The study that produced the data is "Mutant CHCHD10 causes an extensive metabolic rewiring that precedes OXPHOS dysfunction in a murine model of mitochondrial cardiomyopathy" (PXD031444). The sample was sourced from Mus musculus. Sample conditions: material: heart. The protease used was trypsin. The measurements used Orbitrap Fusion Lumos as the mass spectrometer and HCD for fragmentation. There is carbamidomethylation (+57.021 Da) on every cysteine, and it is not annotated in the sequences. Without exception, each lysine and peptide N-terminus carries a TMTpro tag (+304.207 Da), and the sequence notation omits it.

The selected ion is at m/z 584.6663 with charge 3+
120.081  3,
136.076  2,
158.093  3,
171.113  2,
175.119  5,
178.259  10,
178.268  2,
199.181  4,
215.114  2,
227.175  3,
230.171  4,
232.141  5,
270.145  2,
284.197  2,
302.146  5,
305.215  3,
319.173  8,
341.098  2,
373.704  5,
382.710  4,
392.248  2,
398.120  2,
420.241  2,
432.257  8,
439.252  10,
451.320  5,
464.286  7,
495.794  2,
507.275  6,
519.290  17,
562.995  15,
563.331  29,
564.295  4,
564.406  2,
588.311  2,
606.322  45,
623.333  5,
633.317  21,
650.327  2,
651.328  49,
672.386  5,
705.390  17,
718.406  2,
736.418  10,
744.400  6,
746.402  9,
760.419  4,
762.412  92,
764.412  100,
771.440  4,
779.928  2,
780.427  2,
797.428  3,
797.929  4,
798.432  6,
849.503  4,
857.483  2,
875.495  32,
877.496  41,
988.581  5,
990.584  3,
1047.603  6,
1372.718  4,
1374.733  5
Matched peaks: 175.119 (y1), 232.141 (y2), 319.173 (y3), 432.257 (y4), 519.290 (y5), 606.322 (y6), 705.390 (y7), 762.412 (y8), 875.495 (y9), 988.581 (y10), 392.248 (b1), 507.275 (b2), 564.295 (b3), 651.328 (b4), 764.412 (b5), 877.496 (b6), 990.584 (b7), 1047.603 (b8), 158.093 (y1-NH3), 215.114 (y2-NH3), 302.146 (y3-NH3), 588.311 (y6-H2O), 744.400 (y8-H2O), 857.483 (y9-H2O), 633.317 (b4-H2O), 746.402 (b5-H2O), 623.333 (a4), 736.418 (a5), 849.503 (a6), 171.113 (internal LG), 199.181 (internal LL-CO), 227.175 (internal LL), 284.197 (internal LLG), 305.215 (whole tag)
Sequence: SDGSLLLGVSSLSGR
Match confidence: confident, 99%
Chemical formula: C68[13C]7H131N19[15N]2O26
Theoretical neutral mass: 1750.9750 Da
Backbone bonds with an ion: 14 of 14
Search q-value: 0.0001
From protein: Methylosome protein WDR77 (Wdr77, Q99J09)
Order not shown by the fragments: none